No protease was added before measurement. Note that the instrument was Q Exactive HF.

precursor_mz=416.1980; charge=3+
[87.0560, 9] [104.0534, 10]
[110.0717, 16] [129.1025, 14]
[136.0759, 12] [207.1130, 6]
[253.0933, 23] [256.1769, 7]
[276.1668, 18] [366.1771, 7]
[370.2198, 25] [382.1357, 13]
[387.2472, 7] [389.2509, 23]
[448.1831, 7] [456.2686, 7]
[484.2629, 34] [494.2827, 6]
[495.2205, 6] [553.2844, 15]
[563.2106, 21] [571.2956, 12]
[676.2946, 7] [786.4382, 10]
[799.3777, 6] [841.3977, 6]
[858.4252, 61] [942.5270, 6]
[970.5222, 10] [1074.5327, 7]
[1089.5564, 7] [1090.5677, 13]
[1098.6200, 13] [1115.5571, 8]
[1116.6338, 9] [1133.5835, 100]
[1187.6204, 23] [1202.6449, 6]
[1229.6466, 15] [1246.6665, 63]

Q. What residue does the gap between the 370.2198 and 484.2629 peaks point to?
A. A residue mass of 114.0429, that of asparagine (N), matches the observed gap of 114.0431.

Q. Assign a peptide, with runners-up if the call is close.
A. RVNNSLDHEY (firm, 99%)

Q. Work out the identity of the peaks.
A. 87.0560 imm. N; 110.0717 imm. H; 136.0759 imm. Y; 256.1769 b2; 366.1771 int LDH; 370.2198 b3; 382.1357 int DHE; 448.1831 y3; 456.2686 a4; 484.2629 b4; 495.2205 int LDHE; 553.2844 b5-18; 563.2106 y4; 571.2956 b5; 676.2946 y5